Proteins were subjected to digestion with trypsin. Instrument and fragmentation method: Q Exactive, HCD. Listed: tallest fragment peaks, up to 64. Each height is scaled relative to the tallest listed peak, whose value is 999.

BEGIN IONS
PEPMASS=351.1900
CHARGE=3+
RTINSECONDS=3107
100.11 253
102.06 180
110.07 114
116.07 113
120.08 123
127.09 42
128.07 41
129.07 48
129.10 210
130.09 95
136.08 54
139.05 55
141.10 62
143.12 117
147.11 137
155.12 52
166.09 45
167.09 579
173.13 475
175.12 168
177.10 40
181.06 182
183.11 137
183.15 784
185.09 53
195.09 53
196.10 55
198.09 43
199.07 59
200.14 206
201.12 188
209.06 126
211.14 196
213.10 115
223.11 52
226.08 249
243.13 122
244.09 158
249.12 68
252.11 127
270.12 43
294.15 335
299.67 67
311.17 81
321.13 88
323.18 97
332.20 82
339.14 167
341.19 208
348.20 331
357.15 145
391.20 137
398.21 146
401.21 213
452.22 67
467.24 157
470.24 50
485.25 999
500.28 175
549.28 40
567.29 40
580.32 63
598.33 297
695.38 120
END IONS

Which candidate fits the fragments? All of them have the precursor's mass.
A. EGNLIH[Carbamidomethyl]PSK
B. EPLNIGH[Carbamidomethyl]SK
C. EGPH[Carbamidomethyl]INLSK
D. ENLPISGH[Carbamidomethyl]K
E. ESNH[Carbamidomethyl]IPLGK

Select D (ENLPISGH[Carbamidomethyl]K). Number of matched b and y ions: 1 for A, 5 for B, 1 for C, 10 for D and 1 for E.

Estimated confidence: highly likely
Ions assigned: 102.06 a1; 110.07 imm. H; 129.10 y1-H2O; 130.09 y1-NH3; 147.11 y1; 226.08 b2-H2O; 243.13 y4²⁺; 244.09 b2; 299.67 y5²⁺; 323.18 y2-H2O; 341.19 y2; 348.20 y6²⁺; 398.21 y3; 452.22 internal-ISGH[Carbamidomethyl]; 467.24 y4-H2O; 485.25 y4; 549.28 internal-PISGH[Carbamidomethyl]; 580.32 y5-H2O; 598.33 y5; 695.38 y6